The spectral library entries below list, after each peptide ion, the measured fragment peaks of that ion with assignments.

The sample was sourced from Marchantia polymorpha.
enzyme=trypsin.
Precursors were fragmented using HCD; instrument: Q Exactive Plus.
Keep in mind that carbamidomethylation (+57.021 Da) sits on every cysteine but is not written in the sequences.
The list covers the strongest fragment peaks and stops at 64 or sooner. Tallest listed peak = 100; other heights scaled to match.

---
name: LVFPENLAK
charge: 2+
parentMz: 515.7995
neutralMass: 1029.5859
ions:
  102.055: 5.5  # imm(E)
  115.087: 3.3
  120.081: 100.0  # imm(F)
  129.102: 15.4  # y1-H2O+
  130.086: 4.5  # y1-NH3+
  147.112: 7.4  # y1+
  157.133: 4.5  # LA-CO internal
  158.092: 6.0
  173.128: 3.9
  175.119: 17.3
  183.148: 6.3
  185.128: 3.5  # LA internal
  185.164: 78.2  # a2+
  199.107: 3.9  # PE-CO internal
  201.123: 4.9  # y2-NH3+
  213.159: 44.2  # b2+
  217.133: 3.6
  219.149: 3.3
  227.102: 10.1  # PE internal
  233.164: 10.8
  234.123: 6.1
  243.133: 3.9
  261.159: 3.3
  274.186: 4.4
  288.202: 15.1
  300.158: 4.6
  317.192: 14.8
  336.189: 28.1  # y6++
  341.143: 8.5  # PEN internal
  409.723: 16.0  # y7++
  410.230: 4.1
  411.187: 6.7
  426.234: 4.3
  428.222: 3.4
  445.273: 8.4  # y4+
  446.235: 35.4
  454.228: 7.7  # PENL internal
  463.227: 3.4
  480.758: 4.4
  481.243: 4.8
  524.272: 3.3
  525.265: 8.5  # PENLA internal
  547.300: 3.7
  559.319: 30.1
  573.302: 4.0
  574.323: 6.8  # y5+
  601.296: 5.0
  618.334: 7.0
  644.328: 4.9
  671.370: 58.4  # y6+
  672.361: 8.1
  706.386: 25.8
  707.380: 8.5
  725.346: 13.1
  734.416: 4.1
  742.390: 8.3
  800.425: 3.3  # y7-H2O+
  802.411: 3.3
  818.438: 47.6  # y7+
  820.418: 6.3
  838.423: 8.5
  846.445: 5.8
  863.456: 3.9
  917.495: 7.9
Confidence: almost certain

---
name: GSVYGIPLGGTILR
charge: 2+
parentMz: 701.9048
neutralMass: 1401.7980
ions:
  106.836: 1.4
  120.080: 2.4
  136.075: 6.3  # imm(Y)
  175.118: 4.2  # y1+
  187.143: 2.7  # TI-CO internal
  197.128: 2.2  # TI-H2O internal
  200.138: 5.5
  204.133: 1.5
  215.138: 3.5  # TI internal
  216.098: 2.5  # GGT internal
  221.091: 1.8  # YG internal
  226.117: 9.8  # b3-H2O+
  228.133: 1.8  # LGG internal
  244.128: 4.1  # b3+
  283.139: 1.7
  294.180: 2.3
  300.155: 1.9
  301.153: 1.7
  311.170: 10.4
  312.191: 2.9
  320.158: 2.1  # VYG internal
  329.180: 15.0  # LGGT internal
  332.159: 1.6
  347.133: 1.7
  358.211: 1.6
  379.196: 1.4
  389.179: 5.1  # b4-H2O+
  391.196: 1.5
  396.223: 1.7
  413.759: 7.6  # y8++
  414.271: 5.9
  429.250: 2.0
  432.225: 13.3
  436.216: 2.4  # a5+
  440.260: 1.8
  442.263: 2.7
  446.201: 6.2  # b5-H2O+
  464.209: 2.8  # b5+
  475.252: 1.5
  481.260: 2.8
  512.286: 1.6
  514.264: 1.8
  530.297: 2.3
  531.291: 3.8
  532.269: 2.1
  533.273: 3.2
  549.301: 5.0
  559.284: 5.4  # b6-H2O+
  604.309: 2.0
  616.375: 5.2  # y6+
  717.390: 1.5
  729.456: 2.1  # y7+
  747.422: 1.7
  748.423: 1.7
  808.496: 1.5  # y8-H2O+
  809.487: 1.9  # y8-NH3+
  826.510: 100.0  # y8+
  864.464: 1.5
  939.589: 3.9  # y9+
  943.501: 1.6
  961.512: 27.1
  996.615: 14.7  # y10+
  1159.677: 6.8  # y11+
  1188.639: 2.0
Confidence: almost certain

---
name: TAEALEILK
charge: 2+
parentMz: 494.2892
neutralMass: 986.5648
ions:
  101.071: 13.3
  102.055: 7.0  # imm(E)
  120.081: 5.0
  127.086: 2.7
  129.066: 2.4
  129.102: 9.5  # y1-H2O+
  130.086: 7.6  # y1-NH3+
  136.076: 8.4
  145.097: 100.0  # a2+
  147.113: 15.4  # y1+
  155.081: 4.4  # b2-H2O+
  157.133: 1.8  # AL-CO internal
  158.092: 3.4
  173.092: 58.2  # b2+
  175.071: 1.8
  175.120: 3.2
  185.128: 4.0  # AL internal
  187.108: 1.8
  197.091: 3.2
  199.180: 3.2
  200.139: 2.1
  201.087: 9.6  # AE internal
  201.122: 2.8
  214.118: 5.2
  215.139: 2.3  # LE-CO internal
  225.087: 2.3
  228.134: 2.0
  243.133: 9.1  # LE internal
  260.196: 14.1  # y2+
  261.155: 2.4
  268.165: 1.9
  270.145: 6.5
  272.123: 2.2  # AEA internal
  284.124: 2.2  # b3-H2O+
  288.155: 2.6
  296.164: 3.3
  302.134: 7.8  # b3+
  314.171: 9.8  # EAL internal
  326.171: 1.9
  355.714: 2.0
  356.218: 4.7  # LEI internal
  373.174: 2.2  # b4+
  373.280: 12.1  # y3+
  374.213: 2.0
  425.202: 5.8
  427.255: 6.5  # ALEI internal
  443.213: 12.4  # EALE internal
  484.313: 2.8  # y4-H2O+
  502.323: 9.7  # y4+
  528.304: 2.8
  538.288: 2.2
  556.297: 7.6
  586.319: 8.0
  601.342: 2.4
  603.309: 2.8
  615.407: 11.4  # y5+
  627.333: 2.1
  660.396: 2.5
  686.443: 26.4  # y6+
  716.394: 2.1
  773.472: 2.2
  797.477: 9.4  # y7-H2O+
  815.486: 49.1  # y7+
  886.523: 10.8  # y8+
Confidence: almost certain

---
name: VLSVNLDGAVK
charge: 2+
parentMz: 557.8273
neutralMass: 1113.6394
ions:
  102.055: 9.3
  120.081: 33.1
  129.102: 29.9  # y1-H2O+
  130.065: 8.5
  130.086: 9.4  # y1-NH3+
  136.075: 9.4
  141.102: 4.5
  142.110: 7.6
  143.118: 13.3  # AV-CO internal
  144.081: 6.5
  147.113: 18.7  # y1+
  157.134: 4.5
  159.113: 14.5  # SV-CO internal
  169.097: 10.5  # SV-H2O internal
  171.113: 7.7  # AV internal
  171.149: 8.8
  173.129: 5.3  # LS-CO internal
  175.119: 13.3
  185.129: 5.1
  185.164: 100.0  # a2+
  186.123: 9.3  # VN-CO internal
  187.107: 6.0  # SV internal
  187.143: 6.1
  197.128: 4.7
  199.144: 6.6
  201.123: 12.3  # LS internal
  213.159: 36.8  # b2+
  214.118: 9.3  # VN internal
  215.138: 11.4
  219.148: 4.6
  223.107: 5.0
  228.134: 7.9  # NL internal
  232.140: 13.1
  240.133: 4.5
  258.144: 23.9
  282.180: 14.6  # b3-H2O+
  300.190: 6.6  # b3+
  301.151: 4.7  # SVN internal
  301.187: 7.2
  329.181: 19.7
  332.108: 11.7
  345.223: 5.6
  374.238: 16.8  # y4+
  417.201: 4.9
  451.242: 8.3
  452.260: 11.3
  471.221: 5.6
  487.262: 5.2
  489.266: 11.0  # y5+
  602.345: 9.1  # y6+
  604.299: 6.5
  672.332: 26.3
  673.332: 36.5
  688.368: 9.4
  699.369: 5.0  # y7-NH3+
  716.390: 31.2  # y7+
  786.417: 7.3
  815.457: 11.1  # y8+
  857.452: 7.6
  901.473: 4.9
  902.493: 78.1  # y9+
  918.502: 8.8
  1015.572: 9.4  # y10+
  1069.258: 4.8
Confidence: almost certain

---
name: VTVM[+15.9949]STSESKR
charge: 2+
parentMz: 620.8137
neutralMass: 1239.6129
ions:
  110.071: 25.2
  128.107: 8.7
  129.102: 17.3
  130.086: 7.6
  147.113: 14.0
  155.118: 5.1
  166.086: 16.3
  173.128: 37.1  # a2+
  175.119: 29.1  # y1+
  183.113: 32.6  # b2-H2O+
  201.123: 56.0  # b2+
  218.150: 5.6
  230.085: 5.9
  242.150: 5.1
  247.111: 13.3  # VM[+15.9949] internal
  258.145: 4.6
  282.181: 48.8  # b3-H2O+
  300.191: 13.3  # b3+
  310.114: 5.5
  348.157: 7.5  # TVM[+15.9949] internal
  358.144: 4.6
  381.222: 8.6
  390.245: 8.4  # y3+
  409.218: 7.7
  439.221: 11.0  # y8-CH4SO++
  447.227: 8.1  # b4+
  462.219: 5.1  # y8-H2O++
  469.251: 11.0
  471.221: 56.2  # y8++
  488.755: 38.5  # y9-CH4SO++
  505.251: 5.7
  511.749: 13.0  # y9-H2O++
  519.286: 8.8  # y4+
  520.755: 88.7  # y9++
  539.280: 9.2  # y10-CH4SO++
  557.303: 7.4
  562.273: 13.6  # y10-H2O++
  571.279: 65.9  # y10++
  576.268: 7.9
  579.812: 8.0
  588.814: 67.0  # p-CH4SO++
  598.795: 4.8
  602.805: 5.7
  603.309: 11.5
  605.314: 9.6
  606.321: 20.5  # y5+
  611.720: 5.3
  611.809: 29.4  # p-H2O++
  682.347: 5.5
  683.587: 5.7
  695.341: 4.7
  707.364: 24.6  # y6+
  776.394: 8.0  # y7-H2O+
  794.398: 100.0  # y7+
  829.403: 5.1
  830.407: 15.8
  831.407: 24.4
  877.436: 34.2  # y8-CH4SO+
  908.454: 4.1
  941.433: 65.9  # y8+
  976.498: 17.2  # y9-CH4SO+
  1040.500: 26.8  # y9+
  1093.520: 5.0
  1141.549: 4.9  # y10+
Confidence: almost certain

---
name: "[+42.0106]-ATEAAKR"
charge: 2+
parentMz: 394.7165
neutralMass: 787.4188
ions:
  101.071: 3.8
  102.055: 13.9  # imm(E)
  112.087: 2.6  # imm(R-NH3)
  114.055: 21.9  # b1+
  115.087: 4.4
  129.066: 6.2
  129.102: 16.4
  130.086: 6.1
  131.081: 6.2
  147.112: 10.2
  154.097: 2.9
  155.081: 6.0
  158.092: 3.1  # y1-NH3+
  159.076: 5.2
  169.097: 4.0
  173.091: 3.5
  175.119: 32.3  # y1+
  183.077: 3.6
  185.092: 4.1
  185.128: 2.8
  187.072: 3.5
  187.108: 4.3  # a2+
  197.092: 19.5  # b2-H2O+
  197.128: 7.0
  203.102: 23.0  # TE-CO internal
  213.087: 10.2  # TE-H2O internal
  215.102: 20.9  # b2+
  223.148: 6.1  # y4++
  231.097: 23.7  # TE internal
  262.152: 3.5
  278.663: 16.9  # y5-H2O++
  287.669: 11.0  # y5++
  298.140: 9.3
  302.134: 3.4  # TEA internal
  303.179: 2.5
  303.213: 7.1  # y2+
  311.135: 4.2
  311.177: 9.7
  326.134: 19.8  # b3-H2O+
  329.187: 12.0  # y6-H2O++
  338.192: 63.5  # y6++
  344.144: 10.3  # b3+
  352.203: 2.5
  361.218: 4.3
  364.705: 2.5
  374.251: 28.6  # y3+
  376.706: 7.8
  385.216: 11.5
  385.711: 43.2  # p-H2O++
  397.171: 3.3  # b4-H2O+
  415.182: 3.6  # b4+
  417.245: 2.7
  428.262: 2.8  # y4-NH3+
  445.288: 100.0  # y4+
  457.250: 4.5
  460.288: 5.7
  546.288: 3.3
  556.319: 6.2  # y5-H2O+
  557.314: 2.9
  574.330: 54.1  # y5+
  588.347: 3.9
  603.322: 4.4
  657.366: 5.0  # y6-H2O+
  675.376: 33.9  # y6+
Confidence: almost certain